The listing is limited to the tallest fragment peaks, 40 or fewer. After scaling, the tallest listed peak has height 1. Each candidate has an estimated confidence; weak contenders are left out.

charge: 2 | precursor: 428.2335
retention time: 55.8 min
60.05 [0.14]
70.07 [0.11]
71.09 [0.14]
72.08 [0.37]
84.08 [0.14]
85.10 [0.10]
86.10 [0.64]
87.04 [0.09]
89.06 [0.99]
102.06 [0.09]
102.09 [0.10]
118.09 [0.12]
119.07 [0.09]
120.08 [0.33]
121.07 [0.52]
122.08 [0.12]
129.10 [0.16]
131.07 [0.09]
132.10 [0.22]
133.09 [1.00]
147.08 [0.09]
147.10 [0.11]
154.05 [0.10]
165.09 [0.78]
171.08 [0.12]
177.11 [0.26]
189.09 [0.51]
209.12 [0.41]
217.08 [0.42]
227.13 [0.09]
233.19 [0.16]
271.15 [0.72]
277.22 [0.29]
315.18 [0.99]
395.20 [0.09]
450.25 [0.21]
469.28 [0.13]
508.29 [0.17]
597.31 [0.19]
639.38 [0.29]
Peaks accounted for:
132.10 y(1) +L
469.28 y(4) +SHL
639.38 y(6) +AV
217.08 b(2) +SE
60.05 a(1)
189.09 a(2)
395.20 internal AVSH
72.08 imm. V
86.10 imm. L/I
102.06 imm. E
Interpretation: SEAVSHLL (prob. 0.90)
Mods: none
Elemental formula: C37H62N10O13
Calculated mass: 854.4498 Da
Precursor error: +3.1 ppm
Protein: Midasin (MDN1, Q9NU22)
Location: 3735-3742
Organism: Homo sapiens
Precursor neutral mass: 854.452 Da
Stretches of unproven order: S1-E2, A3-V4, S5-L7

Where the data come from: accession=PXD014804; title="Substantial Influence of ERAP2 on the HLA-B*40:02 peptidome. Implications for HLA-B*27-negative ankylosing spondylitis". Sampled organism(s): Homo sapiens. Experimental condition: strain: HMy2.C1R transfected with HLA-B*40:02; material: B lymphoblastoid cells; extract: HLA class I-bound peptides (W6/32 immunoaffinity, acid elution). No protease was used to prepare these peptides. Instrument: Q Exactive; fragmentation: HCD.